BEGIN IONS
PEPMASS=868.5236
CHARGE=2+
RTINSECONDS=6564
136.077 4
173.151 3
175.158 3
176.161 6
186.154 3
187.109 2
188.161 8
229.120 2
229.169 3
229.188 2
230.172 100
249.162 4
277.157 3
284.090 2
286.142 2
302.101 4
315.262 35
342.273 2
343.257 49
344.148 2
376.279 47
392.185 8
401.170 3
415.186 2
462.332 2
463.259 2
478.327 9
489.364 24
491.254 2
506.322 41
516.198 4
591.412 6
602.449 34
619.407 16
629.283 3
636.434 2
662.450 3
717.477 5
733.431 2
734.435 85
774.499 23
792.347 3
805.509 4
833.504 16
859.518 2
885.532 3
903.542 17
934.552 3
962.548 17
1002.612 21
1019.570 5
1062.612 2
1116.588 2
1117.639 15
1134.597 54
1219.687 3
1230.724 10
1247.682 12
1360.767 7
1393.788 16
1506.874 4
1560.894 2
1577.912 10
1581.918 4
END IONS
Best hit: (tmt)-IYLDVEGDIIK(tmt) (near certain, 99%)
Molecular formula: C75[13C]8H136N14[15N]2O23
Precursor mass error: +8.8 ppm
Intensity explained: 91%
Backbone bonds with an ion: 10 of 10
Protein match: FeS cluster assembly scaffold protein NifU (Dhaf_3580, B8FQR0)
Organism: Desulfitobacterium hafniense
Neutral mass: 1735.033 Da
Fragment ions: 230.172 -> whole tag, 734.435 -> b(4), 1134.597 -> b(8), 343.257 -> b(1), 376.279 -> y(1), 506.322 -> b(2), 315.262 -> a(1), 602.449 -> y(3), 489.364 -> y(2), 774.499 -> y(5), 1002.612 -> y(7), 962.548 -> b(6), 903.542 -> y(6), 833.504 -> b(5), 1393.788 -> y(10), 619.407 -> b(3), 1117.639 -> y(8), 1247.682 -> b(9), 1230.724 -> y(9), 478.327 -> a(2), 392.185 -> int. YLD, 1360.767 -> b(10), 591.412 -> a(3), 717.477 -> y(4), 1019.570 -> b(7), 805.509 -> a(5), 136.077 -> imm. Y, 302.101 -> int. EGD, 249.162 -> int. YL-CO, 885.532 -> y(6)-H2O, 934.552 -> a(6), 277.157 -> int. YL, 1219.687 -> a(9), 401.170 -> int. DVEG, 859.518 -> precursor-H2O²⁺, 229.120 -> int. LD, 284.090 -> int. EGD-H2O, 344.148 -> int. DVE, 286.142 -> int. VEG, 491.254 -> int. YLDV, 1116.588 -> b(8)-H2O, 415.186 -> int. EGDI

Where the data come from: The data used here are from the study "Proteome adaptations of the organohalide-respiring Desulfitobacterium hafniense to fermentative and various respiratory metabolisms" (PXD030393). The analysed material came from Desulfitobacterium hafniense DCB-2. Proteins were cut into peptides with trypsin. Note that the data were acquired on Orbitrap Fusion Lumos with HCD fragmentation.